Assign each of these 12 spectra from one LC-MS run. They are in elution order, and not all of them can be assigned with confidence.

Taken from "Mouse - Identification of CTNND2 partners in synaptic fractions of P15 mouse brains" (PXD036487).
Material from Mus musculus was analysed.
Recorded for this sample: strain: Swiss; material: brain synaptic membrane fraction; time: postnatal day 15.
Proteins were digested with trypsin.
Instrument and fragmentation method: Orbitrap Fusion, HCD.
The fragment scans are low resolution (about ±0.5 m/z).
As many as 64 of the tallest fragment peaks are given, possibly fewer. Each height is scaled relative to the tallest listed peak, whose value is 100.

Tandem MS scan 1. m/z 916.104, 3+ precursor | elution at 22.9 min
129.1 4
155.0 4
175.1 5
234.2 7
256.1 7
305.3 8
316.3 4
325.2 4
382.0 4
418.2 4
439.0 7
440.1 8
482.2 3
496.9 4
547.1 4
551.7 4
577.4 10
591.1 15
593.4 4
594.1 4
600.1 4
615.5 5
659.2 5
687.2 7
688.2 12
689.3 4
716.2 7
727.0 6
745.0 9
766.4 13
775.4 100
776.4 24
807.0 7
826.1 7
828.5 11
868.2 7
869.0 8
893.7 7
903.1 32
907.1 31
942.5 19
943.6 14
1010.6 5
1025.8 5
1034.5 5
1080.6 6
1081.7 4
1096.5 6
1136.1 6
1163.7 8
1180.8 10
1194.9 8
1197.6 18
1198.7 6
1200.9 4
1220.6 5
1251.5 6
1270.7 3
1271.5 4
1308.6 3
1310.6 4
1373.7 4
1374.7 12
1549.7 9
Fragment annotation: no assignments
Top hit: no peptide assigned
Measured neutral mass: 2745.290 Da

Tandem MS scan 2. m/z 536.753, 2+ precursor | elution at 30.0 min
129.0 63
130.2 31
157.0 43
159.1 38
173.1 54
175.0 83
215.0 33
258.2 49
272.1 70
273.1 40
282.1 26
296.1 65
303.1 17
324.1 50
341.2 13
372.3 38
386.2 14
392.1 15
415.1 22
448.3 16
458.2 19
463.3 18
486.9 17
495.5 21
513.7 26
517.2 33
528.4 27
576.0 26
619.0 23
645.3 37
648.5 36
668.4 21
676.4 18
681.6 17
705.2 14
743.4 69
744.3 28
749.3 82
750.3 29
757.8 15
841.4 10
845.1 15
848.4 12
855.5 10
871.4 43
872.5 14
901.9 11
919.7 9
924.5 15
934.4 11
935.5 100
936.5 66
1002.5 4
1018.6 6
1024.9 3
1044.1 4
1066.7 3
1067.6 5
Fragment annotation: 935.5: y7; 175.0: y1; 749.3: y6; 936.5: y7 M+1; 296.1: a2; 324.1: b2; 157.0: y1-H2O; 159.1: imm W; 648.5: y5; 517.2: y4; 750.3: y6 M+1; 392.1: b6(2+); 386.2: y3-NH3
Top hit: HWTMNLDR 95%
Modifications: none
Monoisotopic mass: 1071.4920 Da
Matched intensity: 39%
Source protein: Cyclin-dependent kinase 5 activator 2 (Cdk5r2, O35926)
Protein's organism: Mus musculus
Measured neutral mass: 1071.491 Da

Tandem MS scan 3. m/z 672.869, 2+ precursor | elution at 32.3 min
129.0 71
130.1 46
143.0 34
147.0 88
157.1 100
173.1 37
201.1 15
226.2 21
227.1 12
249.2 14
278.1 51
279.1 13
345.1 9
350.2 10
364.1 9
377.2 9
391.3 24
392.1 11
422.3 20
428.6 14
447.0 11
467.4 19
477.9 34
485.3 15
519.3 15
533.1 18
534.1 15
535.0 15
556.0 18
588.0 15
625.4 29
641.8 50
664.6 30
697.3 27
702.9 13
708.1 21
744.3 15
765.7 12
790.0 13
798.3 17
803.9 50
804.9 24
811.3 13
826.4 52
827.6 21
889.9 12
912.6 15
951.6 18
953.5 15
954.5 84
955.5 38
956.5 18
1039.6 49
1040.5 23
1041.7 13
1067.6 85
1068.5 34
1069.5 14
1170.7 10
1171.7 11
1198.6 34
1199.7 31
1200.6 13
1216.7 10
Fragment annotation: 147.0: y1; 1067.6: b9; 954.5: b8; 129.0: y1-H2O; 826.4: b7; 278.1: y2; 955.5: b8 M+1; 477.9: b8(2+); 1068.5: b9 M+1; 1198.6: b10; 143.0: a2; 1199.7: b10 M+1; 697.3: b6; 391.3: y3; 827.6: b7 M+1; 519.3: y4; 588.0: y9(2+)
Top hit: AVQRLEEQLMK 90%
Modifications: none
Monoisotopic mass: 1343.7231 Da
Matched intensity: 43%
Measured neutral mass: 1343.723 Da

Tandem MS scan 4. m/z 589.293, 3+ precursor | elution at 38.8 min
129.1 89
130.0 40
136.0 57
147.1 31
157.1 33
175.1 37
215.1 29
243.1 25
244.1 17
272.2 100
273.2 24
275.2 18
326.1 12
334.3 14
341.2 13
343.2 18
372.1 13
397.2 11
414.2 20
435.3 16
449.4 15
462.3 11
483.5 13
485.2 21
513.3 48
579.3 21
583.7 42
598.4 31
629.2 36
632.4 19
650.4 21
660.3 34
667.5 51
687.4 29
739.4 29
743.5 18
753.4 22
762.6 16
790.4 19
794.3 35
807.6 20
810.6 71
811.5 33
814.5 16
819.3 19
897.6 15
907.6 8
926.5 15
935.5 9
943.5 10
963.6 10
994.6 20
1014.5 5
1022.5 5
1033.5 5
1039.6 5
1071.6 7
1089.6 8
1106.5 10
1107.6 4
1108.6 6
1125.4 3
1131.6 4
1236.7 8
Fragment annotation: 129.1: y1-H2O; 810.6: b13(2+); 136.0: imm Y; 513.3: b5; 583.7: parent-H2O(3+); 660.3: b6; 598.4: b10(2+); 147.1: y1; 243.1: y2-H2O; 753.4: b12(2+); 485.2: a5; 414.2: b4; 632.4: a6; 343.2: b3; 326.1: b3-NH3; 397.2: b4-NH3; 943.5: y7; 1106.5: y8; 1089.6: y8-NH3; 1236.7: y9-NH3; 1039.6: b9; 1022.5: b9-NH3; 1107.6: y8 M+1
Top hit: ARDAVFYTDRYFNK 99%
Modifications: none
Monoisotopic mass: 1764.8584 Da
Matched intensity: 41%
Source protein: Vacuolar protein sorting 13D (Vps13d, B1ART2)
Protein's organism: Mus musculus
Measured neutral mass: 1764.857 Da

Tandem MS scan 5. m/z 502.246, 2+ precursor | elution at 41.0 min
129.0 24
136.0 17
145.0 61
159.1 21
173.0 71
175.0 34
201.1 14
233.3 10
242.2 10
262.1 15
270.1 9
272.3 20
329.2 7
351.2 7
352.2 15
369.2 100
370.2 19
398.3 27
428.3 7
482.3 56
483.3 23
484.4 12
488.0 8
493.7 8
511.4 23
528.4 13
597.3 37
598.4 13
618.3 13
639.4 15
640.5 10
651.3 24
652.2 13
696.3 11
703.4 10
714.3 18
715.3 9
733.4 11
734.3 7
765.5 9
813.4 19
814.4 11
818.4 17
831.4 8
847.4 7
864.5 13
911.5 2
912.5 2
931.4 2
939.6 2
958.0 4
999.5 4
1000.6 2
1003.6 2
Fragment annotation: no assignments
Top hit: no confident match
Measured neutral mass: 1002.477 Da

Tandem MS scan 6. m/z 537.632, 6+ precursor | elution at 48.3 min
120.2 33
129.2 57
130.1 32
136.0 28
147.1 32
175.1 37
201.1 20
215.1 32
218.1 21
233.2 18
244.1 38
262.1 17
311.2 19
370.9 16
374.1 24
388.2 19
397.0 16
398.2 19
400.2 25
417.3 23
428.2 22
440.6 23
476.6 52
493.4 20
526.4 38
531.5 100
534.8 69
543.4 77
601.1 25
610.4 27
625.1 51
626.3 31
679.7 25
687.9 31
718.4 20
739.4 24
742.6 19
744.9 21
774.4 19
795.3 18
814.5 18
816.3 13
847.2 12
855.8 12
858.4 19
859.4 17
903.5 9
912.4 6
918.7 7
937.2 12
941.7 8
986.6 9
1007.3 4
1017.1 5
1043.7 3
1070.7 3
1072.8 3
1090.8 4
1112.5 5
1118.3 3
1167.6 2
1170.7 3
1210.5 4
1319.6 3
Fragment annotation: no assignments
Top hit: unidentified
Measured neutral mass: 3219.748 Da

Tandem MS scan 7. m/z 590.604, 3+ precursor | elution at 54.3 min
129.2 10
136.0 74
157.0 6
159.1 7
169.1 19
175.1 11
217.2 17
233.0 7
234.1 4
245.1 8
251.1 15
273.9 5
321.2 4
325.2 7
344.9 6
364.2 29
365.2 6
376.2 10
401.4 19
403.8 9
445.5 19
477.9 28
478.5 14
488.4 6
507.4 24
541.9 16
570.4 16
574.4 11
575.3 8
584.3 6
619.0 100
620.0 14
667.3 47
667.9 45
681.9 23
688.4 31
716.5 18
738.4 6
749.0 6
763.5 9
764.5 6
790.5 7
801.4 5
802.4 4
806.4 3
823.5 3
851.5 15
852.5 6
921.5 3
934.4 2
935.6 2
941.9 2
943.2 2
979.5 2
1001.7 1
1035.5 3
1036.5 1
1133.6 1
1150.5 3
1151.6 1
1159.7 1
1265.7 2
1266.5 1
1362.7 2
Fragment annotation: 136.0: imm Y; 681.9: y11(2+); 217.2: a2; 175.1: y1; 763.5: y12(2+); 245.1: b2; 790.5: y6; 157.0: y1-H2O; 921.5: y7; 1150.5: y9; 1035.5: y8; 1265.7: y10; 1362.7: y11; 1036.5: y8 M+1; 1151.6: y9 M+1; 1266.5: y10 M+1
Top hit: LMYPDDNMDMLQKR 90%
Modifications: none
Monoisotopic mass: 1768.7946 Da
Matched intensity: 21%
Source protein: Ankyrin repeat and LEM domain-containing protein 2 (Ankle2, Q6P1H6)
Protein's organism: Mus musculus
Measured neutral mass: 1768.790 Da

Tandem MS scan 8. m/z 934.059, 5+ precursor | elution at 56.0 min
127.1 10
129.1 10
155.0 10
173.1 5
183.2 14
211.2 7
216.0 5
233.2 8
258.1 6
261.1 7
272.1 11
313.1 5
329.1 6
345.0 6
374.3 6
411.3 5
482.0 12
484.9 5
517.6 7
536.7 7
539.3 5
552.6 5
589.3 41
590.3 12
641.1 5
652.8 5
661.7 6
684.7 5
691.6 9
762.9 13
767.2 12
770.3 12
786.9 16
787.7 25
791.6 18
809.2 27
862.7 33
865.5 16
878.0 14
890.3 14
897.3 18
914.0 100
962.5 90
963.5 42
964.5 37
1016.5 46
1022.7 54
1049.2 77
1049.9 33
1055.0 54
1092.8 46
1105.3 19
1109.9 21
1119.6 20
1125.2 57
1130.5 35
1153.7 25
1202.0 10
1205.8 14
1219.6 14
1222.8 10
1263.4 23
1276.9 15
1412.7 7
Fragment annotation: no assignments
Top hit: no confident match
Measured neutral mass: 4665.259 Da

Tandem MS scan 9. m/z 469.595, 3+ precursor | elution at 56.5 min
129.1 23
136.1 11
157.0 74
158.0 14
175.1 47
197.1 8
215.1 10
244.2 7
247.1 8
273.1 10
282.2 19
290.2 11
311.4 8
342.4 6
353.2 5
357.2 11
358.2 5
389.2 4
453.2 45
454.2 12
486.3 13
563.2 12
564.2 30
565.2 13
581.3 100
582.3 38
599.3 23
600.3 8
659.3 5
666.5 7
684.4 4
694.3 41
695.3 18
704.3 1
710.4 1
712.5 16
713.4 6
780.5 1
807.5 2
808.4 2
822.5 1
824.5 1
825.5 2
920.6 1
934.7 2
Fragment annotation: 581.3: b11(2+); 157.0: y1-H2O; 175.1: y1; 694.3: b7; 282.2: b6(2+) or y7(3+); 695.3: b7 M+1; 563.2: b6; 357.2: y6(2+); 273.1: b6-H2O(2+); 244.2: y4(2+); 659.3: y12-H2O(2+); 807.5: b8
Top hit: ATSTSDMLLKLAR 45%
Measured neutral mass: 1405.763 Da

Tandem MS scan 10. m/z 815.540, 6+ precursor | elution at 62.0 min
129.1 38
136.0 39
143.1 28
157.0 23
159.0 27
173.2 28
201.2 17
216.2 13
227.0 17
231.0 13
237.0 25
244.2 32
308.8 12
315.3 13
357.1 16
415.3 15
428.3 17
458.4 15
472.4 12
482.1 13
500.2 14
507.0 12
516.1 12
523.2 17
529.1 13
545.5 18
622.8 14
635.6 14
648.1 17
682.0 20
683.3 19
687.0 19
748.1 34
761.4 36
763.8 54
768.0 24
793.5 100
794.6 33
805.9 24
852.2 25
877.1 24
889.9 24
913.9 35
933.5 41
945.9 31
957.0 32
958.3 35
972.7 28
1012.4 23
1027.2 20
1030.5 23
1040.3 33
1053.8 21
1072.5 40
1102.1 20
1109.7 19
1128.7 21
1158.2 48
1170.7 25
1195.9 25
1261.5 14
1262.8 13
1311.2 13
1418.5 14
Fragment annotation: no assignments
Top hit: unknown
Measured neutral mass: 4887.196 Da

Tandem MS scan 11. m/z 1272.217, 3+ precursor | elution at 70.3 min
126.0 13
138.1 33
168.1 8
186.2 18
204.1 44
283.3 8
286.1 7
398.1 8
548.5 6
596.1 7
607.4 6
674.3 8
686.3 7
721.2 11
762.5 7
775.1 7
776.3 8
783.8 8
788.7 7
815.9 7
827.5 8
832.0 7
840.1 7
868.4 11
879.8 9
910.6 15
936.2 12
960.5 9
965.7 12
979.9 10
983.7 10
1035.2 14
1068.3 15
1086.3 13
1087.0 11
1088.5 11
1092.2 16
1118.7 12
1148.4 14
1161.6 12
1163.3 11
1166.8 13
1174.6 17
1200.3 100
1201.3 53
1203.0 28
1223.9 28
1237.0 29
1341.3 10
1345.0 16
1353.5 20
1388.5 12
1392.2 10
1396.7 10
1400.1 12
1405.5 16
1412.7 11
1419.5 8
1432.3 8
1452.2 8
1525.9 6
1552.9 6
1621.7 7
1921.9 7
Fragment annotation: no assignments
Top hit: not identified
Measured neutral mass: 3813.629 Da

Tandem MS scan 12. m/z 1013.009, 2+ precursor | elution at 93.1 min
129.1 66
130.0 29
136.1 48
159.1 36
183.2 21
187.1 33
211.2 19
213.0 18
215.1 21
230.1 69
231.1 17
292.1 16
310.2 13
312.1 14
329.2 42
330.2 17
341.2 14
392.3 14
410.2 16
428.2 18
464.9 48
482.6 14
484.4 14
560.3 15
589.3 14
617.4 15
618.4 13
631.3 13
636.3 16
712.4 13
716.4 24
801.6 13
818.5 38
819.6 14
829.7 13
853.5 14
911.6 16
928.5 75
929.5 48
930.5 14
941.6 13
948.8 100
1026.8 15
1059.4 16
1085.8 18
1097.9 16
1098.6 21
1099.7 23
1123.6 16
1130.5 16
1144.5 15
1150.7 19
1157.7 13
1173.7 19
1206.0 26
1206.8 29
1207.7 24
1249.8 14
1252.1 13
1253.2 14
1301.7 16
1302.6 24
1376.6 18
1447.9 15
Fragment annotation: 948.8: y16(2+); 928.5: b8; 464.9: b8(2+); 911.6: b8-NH3 or y7-H2O; 560.3: y4-NH3; 312.1: y2; 801.6: y6
Top hit: QSSLVQERPAQHSHQHR 30%
Measured neutral mass: 2024.003 Da